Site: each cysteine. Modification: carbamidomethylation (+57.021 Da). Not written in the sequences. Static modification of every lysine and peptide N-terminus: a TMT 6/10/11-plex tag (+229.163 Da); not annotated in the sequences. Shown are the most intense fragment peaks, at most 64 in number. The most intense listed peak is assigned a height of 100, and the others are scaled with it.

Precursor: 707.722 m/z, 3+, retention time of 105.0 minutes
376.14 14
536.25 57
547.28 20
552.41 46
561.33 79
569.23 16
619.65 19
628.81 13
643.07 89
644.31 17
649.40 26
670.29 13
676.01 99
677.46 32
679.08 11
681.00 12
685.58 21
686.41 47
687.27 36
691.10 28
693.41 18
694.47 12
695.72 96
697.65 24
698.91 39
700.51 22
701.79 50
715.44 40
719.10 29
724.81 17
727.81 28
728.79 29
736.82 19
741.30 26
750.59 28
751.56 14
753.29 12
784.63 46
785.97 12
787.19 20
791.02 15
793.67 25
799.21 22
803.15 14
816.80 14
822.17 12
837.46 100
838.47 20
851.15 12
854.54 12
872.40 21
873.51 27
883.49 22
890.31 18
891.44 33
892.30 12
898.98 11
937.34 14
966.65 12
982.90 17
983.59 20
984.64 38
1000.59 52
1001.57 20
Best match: LAGPFPATHYSTLCK (near certain)
PTMs: only the fixed ones; Elemental formula: C92[13C]8H155N21[15N]2O25S; Theoretical neutral mass: 2120.1494 Da; Share of listed intensity explained: 44%; Bond coverage: 11 of 14; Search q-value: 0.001; Source protein: Serine/threonine-protein kinase N1 (PKN1, Q16512); Residues: 304-318; Order not fixed by the main ion series: G3-F5, P6-A7
Fragment annotation:
376.14 14 y(1)
536.25 57 y(2)
547.28 20 ?
552.41 46 ?
561.33 79 b(9)²⁺
569.23 16 y(7)²⁺
619.65 19 ?
628.81 13 ?
643.07 89 b(10)²⁺
644.31 17 ?
649.40 26 y(3)
670.29 13 ?
676.01 99 ?
677.46 32 ?
679.08 11 ?
681.00 12 ?
685.58 21 ?
686.41 47 b(11)²⁺
687.27 36 ?
691.10 28 ?
693.41 18 ?
694.47 12 ?
695.72 96 ?
697.65 24 ?
698.91 39 ?
700.51 22 ?
701.79 50 parent-H2O³⁺
715.44 40 b(5)
719.10 29 ?
724.81 17 ?
727.81 28 ?
728.79 29 ?
736.82 19 b(12)²⁺
741.30 26 ?
750.59 28 y(4)
751.56 14 y(4) M+1
753.29 12 ?
784.63 46 ?
785.97 12 ?
787.19 20 ?
791.02 15 ?
793.67 25 b(13)²⁺
799.21 22 ?
803.15 14 ?
816.80 14 ?
822.17 12 ?
837.46 100 y(5)
838.47 20 y(5) M+1
851.15 12 ?
854.54 12 y(13)²⁺
872.40 21 ?
873.51 27 b(14)²⁺
883.49 22 b(7)
890.31 18 y(14)²⁺
891.44 33 ?
892.30 12 ?
898.98 11 ?
937.34 14 ?
966.65 12 ?
982.90 17 ?
983.59 20 ?
984.64 38 b(8)
1000.59 52 y(6)
1001.57 20 y(6) M+1

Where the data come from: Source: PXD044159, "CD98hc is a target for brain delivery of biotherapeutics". The sample comes from Homo sapiens. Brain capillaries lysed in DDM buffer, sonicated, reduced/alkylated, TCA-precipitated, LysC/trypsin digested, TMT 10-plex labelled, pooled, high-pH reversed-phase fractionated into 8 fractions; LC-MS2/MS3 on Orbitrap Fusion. Digest: trypsin. Which instrument and fragmentation? Orbitrap Fusion and CID. Expect fragment mass errors of up to 0.5 m/z.